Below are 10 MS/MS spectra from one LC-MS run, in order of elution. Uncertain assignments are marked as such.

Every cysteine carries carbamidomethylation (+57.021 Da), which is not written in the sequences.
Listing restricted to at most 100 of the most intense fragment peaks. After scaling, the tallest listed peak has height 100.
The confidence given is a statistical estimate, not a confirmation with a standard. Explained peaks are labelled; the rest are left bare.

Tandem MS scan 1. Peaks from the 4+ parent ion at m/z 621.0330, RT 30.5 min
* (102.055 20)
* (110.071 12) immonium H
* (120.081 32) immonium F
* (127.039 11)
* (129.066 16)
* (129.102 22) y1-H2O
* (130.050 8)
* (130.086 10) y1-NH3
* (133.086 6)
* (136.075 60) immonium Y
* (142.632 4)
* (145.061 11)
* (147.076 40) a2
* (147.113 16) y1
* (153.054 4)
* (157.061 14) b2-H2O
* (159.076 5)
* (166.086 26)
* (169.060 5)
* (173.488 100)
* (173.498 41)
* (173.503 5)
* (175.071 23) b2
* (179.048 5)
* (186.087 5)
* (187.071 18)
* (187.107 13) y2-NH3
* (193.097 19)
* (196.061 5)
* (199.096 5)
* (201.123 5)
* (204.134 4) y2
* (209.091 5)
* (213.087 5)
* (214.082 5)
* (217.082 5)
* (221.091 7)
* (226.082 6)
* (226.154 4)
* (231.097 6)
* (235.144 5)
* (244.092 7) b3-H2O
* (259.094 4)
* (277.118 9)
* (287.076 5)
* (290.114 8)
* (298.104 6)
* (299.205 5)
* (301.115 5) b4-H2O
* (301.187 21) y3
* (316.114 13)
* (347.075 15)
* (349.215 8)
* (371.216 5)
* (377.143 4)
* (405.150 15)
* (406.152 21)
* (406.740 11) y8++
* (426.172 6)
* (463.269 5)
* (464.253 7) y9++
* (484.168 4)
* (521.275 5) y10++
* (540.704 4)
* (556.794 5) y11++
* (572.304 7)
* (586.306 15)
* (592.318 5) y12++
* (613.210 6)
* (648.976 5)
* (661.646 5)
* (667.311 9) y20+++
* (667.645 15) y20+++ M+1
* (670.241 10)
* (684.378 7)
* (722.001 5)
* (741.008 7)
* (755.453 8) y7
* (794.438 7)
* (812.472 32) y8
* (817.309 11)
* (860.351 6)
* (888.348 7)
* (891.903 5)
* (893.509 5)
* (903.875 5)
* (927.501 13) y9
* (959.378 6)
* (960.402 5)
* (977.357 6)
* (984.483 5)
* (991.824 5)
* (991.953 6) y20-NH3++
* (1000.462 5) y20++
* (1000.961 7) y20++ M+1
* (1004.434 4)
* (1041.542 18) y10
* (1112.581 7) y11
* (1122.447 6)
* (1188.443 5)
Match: SSSGYGGSDHTDFAANDGGQRLPGK - 0.90
Mods: none
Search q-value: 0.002
Neutral mass: 2480.103 Da

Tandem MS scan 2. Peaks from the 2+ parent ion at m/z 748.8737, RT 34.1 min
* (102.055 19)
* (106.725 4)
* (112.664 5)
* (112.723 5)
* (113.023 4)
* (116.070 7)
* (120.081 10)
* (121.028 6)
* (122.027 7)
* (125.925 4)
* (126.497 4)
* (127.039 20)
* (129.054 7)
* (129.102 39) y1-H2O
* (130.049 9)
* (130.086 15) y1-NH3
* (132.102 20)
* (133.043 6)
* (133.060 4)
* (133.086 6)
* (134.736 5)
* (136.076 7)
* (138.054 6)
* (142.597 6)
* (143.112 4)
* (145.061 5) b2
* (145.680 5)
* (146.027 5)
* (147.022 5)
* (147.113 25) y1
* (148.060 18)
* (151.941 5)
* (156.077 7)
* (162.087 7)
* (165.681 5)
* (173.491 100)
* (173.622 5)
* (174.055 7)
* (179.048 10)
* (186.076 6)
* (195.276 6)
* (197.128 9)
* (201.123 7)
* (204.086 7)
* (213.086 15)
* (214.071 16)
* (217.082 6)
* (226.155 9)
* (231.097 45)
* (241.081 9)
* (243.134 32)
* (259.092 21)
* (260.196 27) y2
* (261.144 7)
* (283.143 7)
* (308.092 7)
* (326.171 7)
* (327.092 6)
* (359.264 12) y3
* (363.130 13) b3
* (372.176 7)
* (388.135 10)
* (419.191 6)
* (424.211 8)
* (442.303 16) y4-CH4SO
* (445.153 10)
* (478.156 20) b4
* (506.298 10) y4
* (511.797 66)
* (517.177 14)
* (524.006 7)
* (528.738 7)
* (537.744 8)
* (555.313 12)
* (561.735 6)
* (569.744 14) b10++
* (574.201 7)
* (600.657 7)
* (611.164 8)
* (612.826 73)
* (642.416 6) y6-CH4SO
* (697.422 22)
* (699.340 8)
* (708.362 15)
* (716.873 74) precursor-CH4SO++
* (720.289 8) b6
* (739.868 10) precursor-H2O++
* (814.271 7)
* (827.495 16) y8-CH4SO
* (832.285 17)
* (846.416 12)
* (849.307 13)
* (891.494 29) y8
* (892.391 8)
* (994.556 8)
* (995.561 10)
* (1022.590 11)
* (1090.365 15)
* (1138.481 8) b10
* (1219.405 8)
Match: SGW[Dioxidation]DKNATVM[Oxidation]VLK - 0.90
Mods: dioxidation on W3 and oxidation on M10
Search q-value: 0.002
Neutral mass: 1495.733 Da

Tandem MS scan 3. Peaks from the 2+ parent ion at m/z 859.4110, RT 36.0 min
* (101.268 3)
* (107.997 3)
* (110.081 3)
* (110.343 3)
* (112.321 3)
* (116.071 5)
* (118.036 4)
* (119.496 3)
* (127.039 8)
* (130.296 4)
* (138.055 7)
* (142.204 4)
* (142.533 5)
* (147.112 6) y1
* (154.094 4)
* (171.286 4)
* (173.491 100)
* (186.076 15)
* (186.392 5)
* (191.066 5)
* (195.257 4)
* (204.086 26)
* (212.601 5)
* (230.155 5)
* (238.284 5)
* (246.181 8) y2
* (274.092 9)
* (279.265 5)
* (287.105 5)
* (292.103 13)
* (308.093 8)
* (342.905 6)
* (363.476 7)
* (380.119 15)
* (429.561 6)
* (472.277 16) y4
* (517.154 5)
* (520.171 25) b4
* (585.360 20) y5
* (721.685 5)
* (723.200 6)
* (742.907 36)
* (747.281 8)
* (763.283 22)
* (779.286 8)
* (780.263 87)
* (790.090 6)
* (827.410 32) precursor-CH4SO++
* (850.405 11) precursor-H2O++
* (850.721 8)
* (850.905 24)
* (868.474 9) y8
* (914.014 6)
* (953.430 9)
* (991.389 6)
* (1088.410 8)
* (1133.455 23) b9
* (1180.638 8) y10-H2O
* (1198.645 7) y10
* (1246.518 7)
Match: M[Oxidation]QEDW[Oxidation]KPADIPEVK - 0.40
Neutral mass: 1716.807 Da

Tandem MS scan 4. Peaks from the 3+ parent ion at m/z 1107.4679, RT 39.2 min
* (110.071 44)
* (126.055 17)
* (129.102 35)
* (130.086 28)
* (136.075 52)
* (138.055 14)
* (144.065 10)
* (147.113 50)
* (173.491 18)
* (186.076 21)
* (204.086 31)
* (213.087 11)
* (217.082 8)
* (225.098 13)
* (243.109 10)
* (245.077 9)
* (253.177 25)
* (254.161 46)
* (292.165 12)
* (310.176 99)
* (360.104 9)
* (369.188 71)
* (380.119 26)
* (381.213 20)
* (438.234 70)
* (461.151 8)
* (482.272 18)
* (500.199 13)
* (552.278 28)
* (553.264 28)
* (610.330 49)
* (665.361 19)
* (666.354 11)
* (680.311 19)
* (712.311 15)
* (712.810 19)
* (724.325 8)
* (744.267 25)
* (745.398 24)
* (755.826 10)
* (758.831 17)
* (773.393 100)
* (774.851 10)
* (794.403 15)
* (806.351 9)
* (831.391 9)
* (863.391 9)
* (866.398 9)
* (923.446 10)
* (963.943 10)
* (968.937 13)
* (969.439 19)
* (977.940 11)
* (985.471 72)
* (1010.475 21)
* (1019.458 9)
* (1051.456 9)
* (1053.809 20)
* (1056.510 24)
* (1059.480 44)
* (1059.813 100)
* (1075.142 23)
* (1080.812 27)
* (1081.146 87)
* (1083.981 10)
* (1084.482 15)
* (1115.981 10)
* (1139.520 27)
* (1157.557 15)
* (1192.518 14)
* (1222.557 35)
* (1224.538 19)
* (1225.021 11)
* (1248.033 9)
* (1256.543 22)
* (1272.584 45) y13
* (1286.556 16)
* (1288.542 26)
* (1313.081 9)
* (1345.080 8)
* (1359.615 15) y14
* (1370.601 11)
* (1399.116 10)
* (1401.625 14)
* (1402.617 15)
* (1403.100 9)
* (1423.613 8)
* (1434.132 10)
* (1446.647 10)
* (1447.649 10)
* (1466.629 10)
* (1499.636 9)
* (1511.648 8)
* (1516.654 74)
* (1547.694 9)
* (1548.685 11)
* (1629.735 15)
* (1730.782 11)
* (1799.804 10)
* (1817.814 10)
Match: NCGWEGASNNGIQGSQGEDSPPPISASCTQGSA - 0.30
Neutral mass: 3319.382 Da

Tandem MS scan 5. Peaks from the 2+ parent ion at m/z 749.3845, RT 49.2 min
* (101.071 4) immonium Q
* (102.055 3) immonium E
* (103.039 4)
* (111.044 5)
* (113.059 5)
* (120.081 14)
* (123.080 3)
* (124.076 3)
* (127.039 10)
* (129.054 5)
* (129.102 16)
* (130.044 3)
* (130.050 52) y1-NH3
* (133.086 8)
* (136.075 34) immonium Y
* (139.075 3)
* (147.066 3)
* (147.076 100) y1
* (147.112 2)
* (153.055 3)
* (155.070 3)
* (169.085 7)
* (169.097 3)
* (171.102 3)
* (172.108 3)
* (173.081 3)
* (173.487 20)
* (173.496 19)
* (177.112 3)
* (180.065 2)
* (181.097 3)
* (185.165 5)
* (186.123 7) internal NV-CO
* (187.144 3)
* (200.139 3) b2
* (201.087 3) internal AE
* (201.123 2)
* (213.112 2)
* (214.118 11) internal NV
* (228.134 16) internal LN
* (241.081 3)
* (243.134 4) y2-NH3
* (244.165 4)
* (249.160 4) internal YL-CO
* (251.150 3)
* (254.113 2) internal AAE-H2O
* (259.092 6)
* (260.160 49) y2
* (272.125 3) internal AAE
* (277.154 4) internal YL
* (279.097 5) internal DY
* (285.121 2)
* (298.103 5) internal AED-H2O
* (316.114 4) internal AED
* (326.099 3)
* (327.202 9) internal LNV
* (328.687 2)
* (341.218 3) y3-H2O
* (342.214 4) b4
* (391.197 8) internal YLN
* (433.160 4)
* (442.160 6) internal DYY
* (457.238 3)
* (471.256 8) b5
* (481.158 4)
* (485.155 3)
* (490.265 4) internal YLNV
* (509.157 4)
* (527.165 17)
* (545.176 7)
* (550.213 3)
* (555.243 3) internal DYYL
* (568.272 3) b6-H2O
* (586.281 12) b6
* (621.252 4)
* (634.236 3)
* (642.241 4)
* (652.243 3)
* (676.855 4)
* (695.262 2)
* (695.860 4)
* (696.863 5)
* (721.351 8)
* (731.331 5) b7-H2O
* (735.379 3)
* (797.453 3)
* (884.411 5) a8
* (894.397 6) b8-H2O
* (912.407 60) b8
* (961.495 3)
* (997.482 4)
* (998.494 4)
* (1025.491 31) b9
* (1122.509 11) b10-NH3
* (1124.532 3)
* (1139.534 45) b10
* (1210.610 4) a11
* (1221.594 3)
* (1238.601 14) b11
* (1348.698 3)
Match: KAAAEDYYLNVIQ - 0.99
Mods: none
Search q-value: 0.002
Neutral mass: 1496.754 Da

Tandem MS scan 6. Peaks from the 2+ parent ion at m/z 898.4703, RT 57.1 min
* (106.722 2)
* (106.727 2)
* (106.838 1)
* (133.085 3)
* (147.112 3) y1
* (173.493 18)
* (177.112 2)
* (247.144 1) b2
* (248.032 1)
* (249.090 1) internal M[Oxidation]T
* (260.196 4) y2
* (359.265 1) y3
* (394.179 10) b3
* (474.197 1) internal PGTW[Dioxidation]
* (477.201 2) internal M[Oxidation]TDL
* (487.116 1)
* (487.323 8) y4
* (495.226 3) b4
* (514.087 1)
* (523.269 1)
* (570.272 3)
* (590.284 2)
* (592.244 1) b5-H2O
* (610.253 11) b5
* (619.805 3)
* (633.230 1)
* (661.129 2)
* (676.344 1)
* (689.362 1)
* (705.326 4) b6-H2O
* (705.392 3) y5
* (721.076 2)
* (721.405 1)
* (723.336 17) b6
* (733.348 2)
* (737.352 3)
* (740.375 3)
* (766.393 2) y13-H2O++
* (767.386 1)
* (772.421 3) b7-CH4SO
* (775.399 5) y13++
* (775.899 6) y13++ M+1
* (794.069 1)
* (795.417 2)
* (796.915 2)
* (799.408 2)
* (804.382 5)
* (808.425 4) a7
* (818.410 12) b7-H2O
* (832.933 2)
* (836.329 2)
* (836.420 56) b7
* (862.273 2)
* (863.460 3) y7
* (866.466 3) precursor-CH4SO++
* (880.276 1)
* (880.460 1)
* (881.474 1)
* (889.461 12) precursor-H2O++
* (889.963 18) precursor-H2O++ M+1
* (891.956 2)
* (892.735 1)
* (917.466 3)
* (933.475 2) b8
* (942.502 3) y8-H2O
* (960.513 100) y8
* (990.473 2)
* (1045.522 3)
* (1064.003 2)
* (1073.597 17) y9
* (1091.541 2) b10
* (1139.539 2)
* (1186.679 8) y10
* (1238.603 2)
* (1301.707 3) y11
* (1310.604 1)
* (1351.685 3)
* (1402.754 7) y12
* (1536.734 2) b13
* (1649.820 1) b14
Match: FVM[Oxidation]TDLLPGTW[Dioxidation]QVLK - 0.90
Mods: oxidation on M3 and dioxidation on W11
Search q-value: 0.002
Neutral mass: 1794.926 Da

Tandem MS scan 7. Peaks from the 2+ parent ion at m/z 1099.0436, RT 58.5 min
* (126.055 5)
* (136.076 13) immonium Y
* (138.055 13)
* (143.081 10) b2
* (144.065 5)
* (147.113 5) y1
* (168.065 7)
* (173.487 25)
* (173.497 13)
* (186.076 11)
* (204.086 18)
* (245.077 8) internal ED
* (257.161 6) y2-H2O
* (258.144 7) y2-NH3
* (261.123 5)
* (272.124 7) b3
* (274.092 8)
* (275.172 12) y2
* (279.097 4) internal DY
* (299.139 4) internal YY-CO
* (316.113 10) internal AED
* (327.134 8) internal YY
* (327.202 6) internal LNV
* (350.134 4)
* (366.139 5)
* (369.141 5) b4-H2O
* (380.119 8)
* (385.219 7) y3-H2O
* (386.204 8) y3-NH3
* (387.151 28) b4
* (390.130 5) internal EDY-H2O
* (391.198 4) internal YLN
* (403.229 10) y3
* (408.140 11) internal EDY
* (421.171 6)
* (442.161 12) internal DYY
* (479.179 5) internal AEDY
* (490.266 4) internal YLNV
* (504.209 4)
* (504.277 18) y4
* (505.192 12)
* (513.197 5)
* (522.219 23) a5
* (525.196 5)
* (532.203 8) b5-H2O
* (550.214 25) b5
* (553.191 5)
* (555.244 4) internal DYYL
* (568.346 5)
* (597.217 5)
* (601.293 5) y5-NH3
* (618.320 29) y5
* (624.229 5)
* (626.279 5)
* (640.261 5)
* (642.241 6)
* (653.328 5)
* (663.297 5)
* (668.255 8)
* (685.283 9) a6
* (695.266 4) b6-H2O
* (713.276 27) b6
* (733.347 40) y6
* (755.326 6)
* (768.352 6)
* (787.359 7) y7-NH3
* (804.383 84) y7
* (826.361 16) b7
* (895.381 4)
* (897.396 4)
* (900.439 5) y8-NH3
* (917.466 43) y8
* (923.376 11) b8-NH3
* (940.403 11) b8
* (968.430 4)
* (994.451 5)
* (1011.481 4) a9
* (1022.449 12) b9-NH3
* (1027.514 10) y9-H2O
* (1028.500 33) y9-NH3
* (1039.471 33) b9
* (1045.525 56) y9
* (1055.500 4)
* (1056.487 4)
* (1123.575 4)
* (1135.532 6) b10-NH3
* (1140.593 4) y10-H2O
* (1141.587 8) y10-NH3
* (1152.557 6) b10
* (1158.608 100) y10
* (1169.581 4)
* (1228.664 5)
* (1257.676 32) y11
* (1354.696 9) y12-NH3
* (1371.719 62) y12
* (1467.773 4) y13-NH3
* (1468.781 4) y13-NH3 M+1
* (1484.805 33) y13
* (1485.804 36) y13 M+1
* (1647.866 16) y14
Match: AAEDYYLNVIQIADNTQQK - 0.99
Mods: none
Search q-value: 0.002
Neutral mass: 2196.073 Da

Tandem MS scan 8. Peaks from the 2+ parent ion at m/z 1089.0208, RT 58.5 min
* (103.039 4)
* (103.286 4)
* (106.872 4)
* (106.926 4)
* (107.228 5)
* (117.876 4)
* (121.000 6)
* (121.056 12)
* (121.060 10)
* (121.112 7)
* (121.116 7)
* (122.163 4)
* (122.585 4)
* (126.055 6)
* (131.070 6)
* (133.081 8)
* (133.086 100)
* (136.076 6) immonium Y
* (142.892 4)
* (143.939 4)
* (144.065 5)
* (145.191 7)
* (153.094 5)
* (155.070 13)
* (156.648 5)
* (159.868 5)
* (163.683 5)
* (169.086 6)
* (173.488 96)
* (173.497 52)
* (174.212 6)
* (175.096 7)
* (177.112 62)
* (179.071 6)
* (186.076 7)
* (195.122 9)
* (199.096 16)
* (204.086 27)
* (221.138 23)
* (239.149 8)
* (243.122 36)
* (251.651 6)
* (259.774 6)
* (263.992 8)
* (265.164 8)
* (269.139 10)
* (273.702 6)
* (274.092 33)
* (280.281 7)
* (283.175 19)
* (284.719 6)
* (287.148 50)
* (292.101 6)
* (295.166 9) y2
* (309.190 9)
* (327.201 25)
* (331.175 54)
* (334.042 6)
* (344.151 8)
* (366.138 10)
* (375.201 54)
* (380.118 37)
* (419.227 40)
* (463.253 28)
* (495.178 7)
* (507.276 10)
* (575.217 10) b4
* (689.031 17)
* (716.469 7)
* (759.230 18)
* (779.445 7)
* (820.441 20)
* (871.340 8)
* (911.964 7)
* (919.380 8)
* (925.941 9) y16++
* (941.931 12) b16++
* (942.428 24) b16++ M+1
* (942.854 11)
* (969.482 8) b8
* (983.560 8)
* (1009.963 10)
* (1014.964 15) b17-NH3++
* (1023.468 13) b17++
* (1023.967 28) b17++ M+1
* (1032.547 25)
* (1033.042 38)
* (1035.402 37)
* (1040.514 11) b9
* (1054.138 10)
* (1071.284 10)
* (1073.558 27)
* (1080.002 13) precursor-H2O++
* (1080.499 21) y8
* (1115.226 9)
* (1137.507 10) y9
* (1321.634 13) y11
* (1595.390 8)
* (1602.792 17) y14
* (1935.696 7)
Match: YYTM[Oxidation]PALLAGSYYKDEYL - 0.50
Neutral mass: 2176.027 Da

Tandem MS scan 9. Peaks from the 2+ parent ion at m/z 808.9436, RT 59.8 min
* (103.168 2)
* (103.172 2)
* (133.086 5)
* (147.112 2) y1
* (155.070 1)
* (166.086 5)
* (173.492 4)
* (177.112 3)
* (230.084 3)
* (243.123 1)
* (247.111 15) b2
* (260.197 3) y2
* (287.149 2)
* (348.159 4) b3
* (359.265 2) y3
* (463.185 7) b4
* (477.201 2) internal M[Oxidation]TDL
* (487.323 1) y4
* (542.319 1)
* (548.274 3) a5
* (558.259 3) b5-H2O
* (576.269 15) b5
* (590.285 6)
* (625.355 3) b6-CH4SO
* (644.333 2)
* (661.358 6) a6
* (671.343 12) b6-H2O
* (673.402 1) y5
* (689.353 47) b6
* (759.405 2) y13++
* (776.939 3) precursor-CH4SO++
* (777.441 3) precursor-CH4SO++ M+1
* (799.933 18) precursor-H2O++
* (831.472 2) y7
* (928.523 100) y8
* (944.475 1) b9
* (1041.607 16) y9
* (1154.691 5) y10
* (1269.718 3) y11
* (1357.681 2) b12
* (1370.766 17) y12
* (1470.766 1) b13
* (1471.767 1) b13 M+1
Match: VM[Oxidation]TDLLPGTWQVLK - 0.99
Mods: oxidation on M2
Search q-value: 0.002
Neutral mass: 1615.873 Da

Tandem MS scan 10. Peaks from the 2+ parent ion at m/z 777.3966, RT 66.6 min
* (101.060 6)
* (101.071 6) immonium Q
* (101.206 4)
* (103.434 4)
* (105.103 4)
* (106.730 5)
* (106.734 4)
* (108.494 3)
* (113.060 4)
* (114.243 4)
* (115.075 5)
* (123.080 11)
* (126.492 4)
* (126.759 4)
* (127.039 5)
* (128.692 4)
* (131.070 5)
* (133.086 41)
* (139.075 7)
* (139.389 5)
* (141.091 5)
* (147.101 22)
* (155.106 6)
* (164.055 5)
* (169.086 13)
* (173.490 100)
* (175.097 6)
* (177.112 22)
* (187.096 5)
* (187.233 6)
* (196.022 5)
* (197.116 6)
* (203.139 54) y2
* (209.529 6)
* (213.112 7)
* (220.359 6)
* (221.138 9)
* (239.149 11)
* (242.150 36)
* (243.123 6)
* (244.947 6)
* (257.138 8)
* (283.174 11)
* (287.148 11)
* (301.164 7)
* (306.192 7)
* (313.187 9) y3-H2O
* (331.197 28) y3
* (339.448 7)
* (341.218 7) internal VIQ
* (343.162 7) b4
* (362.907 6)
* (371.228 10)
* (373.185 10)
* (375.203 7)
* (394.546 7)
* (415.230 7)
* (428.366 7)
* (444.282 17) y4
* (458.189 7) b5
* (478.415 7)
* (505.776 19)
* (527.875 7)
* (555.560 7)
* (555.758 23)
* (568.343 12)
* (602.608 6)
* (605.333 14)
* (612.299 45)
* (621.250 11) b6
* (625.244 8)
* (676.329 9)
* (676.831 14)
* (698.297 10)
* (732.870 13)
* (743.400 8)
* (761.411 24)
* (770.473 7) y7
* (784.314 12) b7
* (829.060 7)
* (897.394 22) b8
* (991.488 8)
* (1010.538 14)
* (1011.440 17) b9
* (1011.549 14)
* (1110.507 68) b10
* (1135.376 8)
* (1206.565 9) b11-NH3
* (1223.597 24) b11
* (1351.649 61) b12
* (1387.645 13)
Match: AAAEDYYLNVIQIA - 0.99
Mods: none
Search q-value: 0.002
Neutral mass: 1552.779 Da

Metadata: Cleaved with trypsin. Fragmentation: HCD; instrument: Orbitrap Fusion.